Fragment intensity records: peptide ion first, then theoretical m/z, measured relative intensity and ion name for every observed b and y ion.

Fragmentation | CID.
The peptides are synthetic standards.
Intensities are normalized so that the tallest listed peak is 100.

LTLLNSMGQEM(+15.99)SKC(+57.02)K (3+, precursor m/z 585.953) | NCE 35
215.139[6] <b2>
218.123[1] <y3++>
307.143[1] <y2>
328.223[2] <b3>
335.157[1] <y5++>
399.678[1] <y6++>
435.238[1] <y3>
441.307[2] <b4>
463.707[1] <y7++>
492.218[3] <y8++>
522.270[1] <y4>
555.350[2] <b5>
557.738[5] <y9++>
601.254[6] <y10++>
642.382[1] <b6>
658.276[29] <y11++>
669.306[1] <y5>
714.818[37] <y12++>
725.357[1] <b13++>
771.360[100] <y13++>
773.423[1] <b7>
798.348[1] <y6>
805.373[1] <b14++>
821.883[18] <y14++>
830.444[1] <b8>
926.407[1] <y7>
958.503[1] <b9>
983.428[1] <y8>
1087.545[1] <b10>
1201.501[1] <y10>

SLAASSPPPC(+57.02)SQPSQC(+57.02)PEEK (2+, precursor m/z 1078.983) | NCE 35
343.198[1] <b4>
405.198[1] <y3>
430.230[2] <b5>
502.251[18] <y4>
517.262[7] <b6>
595.261[1] <y10++>
614.314[1] <b7>
662.281[17] <y5>
675.277[2] <y11++>
711.367[2] <b8>
723.803[5] <y12++>
772.329[18] <y13++>
790.340[4] <y6>
808.420[1] <b9>
864.372[41] <y15++>
877.372[4] <y7>
907.888[10] <y16++>
943.406[16] <y17++>
968.451[3] <b10>
974.425[86] <y8>
978.925[15] <y18++>
1035.467[2] <y19++>
1055.483[6] <b11>
1102.483[4] <y9>
1183.541[40] <b12>
1189.515[7] <y10>
1280.594[1] <b13>
1349.546[2] <y11>
1367.626[3] <b14>
1446.599[9] <y12>
1495.685[16] <b15>
1543.652[27] <y13>
1640.704[100] <y14>
1655.715[15] <b16>
1727.736[5] <y15>
1752.768[1] <b17>
1814.768[3] <y16>
1881.811[2] <b18>

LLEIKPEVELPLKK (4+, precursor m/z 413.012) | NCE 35
130.102[1] <y3+++>
147.113[1] <y1>
200.148[3] <y5+++>
227.175[17] <b2>
243.162[3] <y6+++>
243.176[3] <y4++>
275.208[1] <y2>
299.718[6] <y5++>
347.729[1] <b6++>
351.550[1] <y9+++>
356.218[3] <b3>
364.239[1] <y6++>
388.292[1] <y3>
394.248[1] <y10+++>
431.943[8] <y11+++>
461.784[1] <b8++>
469.302[100] <b4>
474.957[80] <y12+++>
478.295[1] <y8++>
485.345[6] <y4>
501.645[1] <b13+++>
512.652[29] <y13+++>
526.821[4] <y9++>
582.847[1] <b10++>
590.869[1] <y10++>
597.397[1] <b5>
598.429[1] <y5>
647.411[2] <y11++>
694.450[1] <b6>
711.932[1] <y12++>
727.471[1] <y6>
823.492[1] <b7>
826.540[1] <y7>
922.561[1] <b8>
1051.603[1] <b9>
1052.635[1] <y9>
1261.740[1] <b11>